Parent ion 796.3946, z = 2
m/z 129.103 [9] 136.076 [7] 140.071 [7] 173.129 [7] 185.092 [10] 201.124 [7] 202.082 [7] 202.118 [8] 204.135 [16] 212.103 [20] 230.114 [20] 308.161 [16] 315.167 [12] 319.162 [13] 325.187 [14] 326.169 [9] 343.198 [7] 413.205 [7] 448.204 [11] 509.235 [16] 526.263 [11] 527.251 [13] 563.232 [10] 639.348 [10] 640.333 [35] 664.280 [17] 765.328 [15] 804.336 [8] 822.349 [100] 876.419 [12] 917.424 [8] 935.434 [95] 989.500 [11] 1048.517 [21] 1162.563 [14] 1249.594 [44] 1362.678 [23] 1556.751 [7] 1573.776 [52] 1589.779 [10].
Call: QTISNIIGTTDEN[Deamidated]GK, almost certain, 99%
Modifications: deamidation on N13
Chemical formula: C65H110N18O28
Theoretical neutral mass: 1590.7737 Da
Error: +0.6 ppm
Explained intensity: 80%
Cleavages seen: 12 of 14
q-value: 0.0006
Observed mass: 1590.775 Da
Fragment annotation: 822.349 is y(8), 935.434 is y(9), 1249.594 is y(12), 640.333 is b(6)-17, 1362.678 is y(13), 1048.517 is y(10), 230.114 is b(2), 212.103 is b(2)-18, 664.280 is y(6), 204.135 is y(2), 765.328 is y(7), 1162.563 is y(11), 325.187 is b(3)-18, 527.251 is b(5)-17, 319.162 is y(3), 315.167 is int ISN, 448.204 is y(4), 526.263 is b(5)-18, 639.348 is b(6)-18, 563.232 is y(5), 326.169 is b(3)-17, 129.103 is y(1)-18, 917.424 is y(9)-18, 804.336 is y(8)-18, 202.118 is a(2), 413.205 is b(4)-17, 173.129 is int IS-28, 343.198 is b(3), 201.124 is int IS, 202.082 is int SN

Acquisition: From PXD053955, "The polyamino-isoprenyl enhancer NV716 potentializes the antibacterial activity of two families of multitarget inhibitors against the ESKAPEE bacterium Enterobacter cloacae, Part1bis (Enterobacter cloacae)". This sample is of Enterobacter cloacae origin. Recorded for this sample: strain: ATCC 23355; material: cell lysate; extract: streptavidin enrichment of click-labelled proteins. Cleavage enzyme: trypsin. Data were collected on Q Exactive Plus. The software merged each recognised isotope cluster into one peak at charge 1.